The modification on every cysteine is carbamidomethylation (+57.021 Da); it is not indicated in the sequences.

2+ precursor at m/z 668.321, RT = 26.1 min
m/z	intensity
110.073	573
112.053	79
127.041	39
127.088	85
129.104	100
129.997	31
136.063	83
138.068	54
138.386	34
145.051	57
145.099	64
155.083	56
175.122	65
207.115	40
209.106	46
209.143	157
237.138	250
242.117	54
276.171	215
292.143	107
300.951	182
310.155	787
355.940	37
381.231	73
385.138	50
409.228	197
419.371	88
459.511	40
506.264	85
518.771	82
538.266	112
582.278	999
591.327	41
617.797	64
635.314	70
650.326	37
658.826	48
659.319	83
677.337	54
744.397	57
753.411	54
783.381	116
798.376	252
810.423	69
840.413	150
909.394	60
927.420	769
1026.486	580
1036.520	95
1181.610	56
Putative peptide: TAHVEYETETR (prob. 0.99)
PTMs: none; Molecular formula: C56H86N16O22; Calculated monoisotopic mass: 1334.6103 Da; Share of listed intensity explained: 74%; Cleavages seen: 9 of 10; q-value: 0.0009; Protein match: Elongation factor Tu (tuf, A0A1D2KGU1); Protein positions: 65-75; Protein's organism: Brochothrix thermosphacta; Neutral mass: 1334.627 Da; Specificity: one end was not made by the enzyme; Order not fixed by the main ion series: T8-E9
Labelled peaks:
110.073	573	imm. H
112.053	79	unassigned
127.041	39	unassigned
127.088	85	unassigned
129.104	100	unassigned
129.997	31	unassigned
136.063	83	unassigned
138.068	54	unassigned
138.386	34	unassigned
145.051	57	unassigned
145.099	64	a2
155.083	56	b2-H2O
175.122	65	y1
207.115	40	unassigned
209.106	46	internal AH
209.143	157	internal HV-CO
237.138	250	internal HV
242.117	54	unassigned
276.171	215	y2
292.143	107	b3-H2O
300.951	182	unassigned
310.155	787	b3
355.940	37	unassigned
381.231	73	a4
385.138	50	unassigned
409.228	197	b4
419.371	88	unassigned
459.511	40	unassigned
506.264	85	y4
518.771	82	unassigned
538.266	112	b5
582.278	999	y9^2
591.327	41	unassigned
617.797	64	y10^2
635.314	70	y5
650.326	37	unassigned
658.826	48	unassigned
659.319	83	p-H2O^2
677.337	54	unassigned
744.397	57	unassigned
753.411	54	unassigned
783.381	116	unassigned
798.376	252	y6
810.423	69	unassigned
840.413	150	unassigned
909.394	60	unassigned
927.420	769	y7
1026.486	580	y8
1036.520	95	unassigned
1181.610	56	unassigned

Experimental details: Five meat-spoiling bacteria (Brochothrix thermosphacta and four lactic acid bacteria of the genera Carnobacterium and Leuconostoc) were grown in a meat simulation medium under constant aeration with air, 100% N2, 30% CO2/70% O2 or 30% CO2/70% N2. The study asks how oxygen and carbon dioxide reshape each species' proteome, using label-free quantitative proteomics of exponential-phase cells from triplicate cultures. Experimental condition: material: bacterial cells; medium: meat simulation medium; time: exponential growth phase. Protease: trypsin. Run on Q Exactive HF-X, fragmented with HCD.